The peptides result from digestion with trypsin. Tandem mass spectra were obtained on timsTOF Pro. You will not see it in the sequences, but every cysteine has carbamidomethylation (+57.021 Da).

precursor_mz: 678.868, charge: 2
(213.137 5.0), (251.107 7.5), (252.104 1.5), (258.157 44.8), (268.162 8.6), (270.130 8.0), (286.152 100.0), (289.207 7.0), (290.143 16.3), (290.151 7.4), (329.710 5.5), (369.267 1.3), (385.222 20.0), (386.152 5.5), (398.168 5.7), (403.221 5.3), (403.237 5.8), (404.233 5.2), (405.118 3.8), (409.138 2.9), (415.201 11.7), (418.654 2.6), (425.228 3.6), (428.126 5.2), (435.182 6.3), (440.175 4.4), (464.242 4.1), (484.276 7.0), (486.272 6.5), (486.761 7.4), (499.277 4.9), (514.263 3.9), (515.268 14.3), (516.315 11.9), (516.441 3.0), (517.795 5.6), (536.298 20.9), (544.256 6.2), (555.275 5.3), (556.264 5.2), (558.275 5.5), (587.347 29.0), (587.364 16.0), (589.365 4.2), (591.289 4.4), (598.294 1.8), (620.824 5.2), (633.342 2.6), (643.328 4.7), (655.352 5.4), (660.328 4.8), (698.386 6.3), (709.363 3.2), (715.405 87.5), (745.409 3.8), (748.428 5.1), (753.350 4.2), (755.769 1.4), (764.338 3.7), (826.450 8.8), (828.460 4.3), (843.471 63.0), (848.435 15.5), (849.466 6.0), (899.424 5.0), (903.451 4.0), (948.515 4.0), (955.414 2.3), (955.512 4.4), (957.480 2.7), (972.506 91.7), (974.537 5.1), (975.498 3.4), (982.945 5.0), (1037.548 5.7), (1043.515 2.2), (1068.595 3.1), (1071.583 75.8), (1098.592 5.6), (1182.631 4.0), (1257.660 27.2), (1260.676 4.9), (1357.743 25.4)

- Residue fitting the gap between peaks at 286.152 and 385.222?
  It works out to 99.070, which fits valine (V) (residue mass 99.068).

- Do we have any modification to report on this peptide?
  No, there is none to report.

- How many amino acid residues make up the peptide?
  Residue count: 11.

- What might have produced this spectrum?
  VWVEQQALLDR
P(correct): 0.99

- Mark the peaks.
  258.157 [a2]; 286.152 [b2]; 290.143 [y2]; 385.222 [b3]; 403.237 [y3]; 415.201 [int(WVE)]; 486.272 [a4]; 486.761 [y8++]; 514.263 [b4]; 516.315 [y4]; 536.298 [y9++]; 587.347 [y5]; 620.824 [y10-NH3++]; 698.386 [y6-NH3]; 715.405 [y6]; 753.350 [b6-NH3]; 826.450 [y7-NH3]; 843.471 [y7]; 972.506 [y8]; 1071.583 [y9]; 1182.631 [b10]; 1257.660 [y10]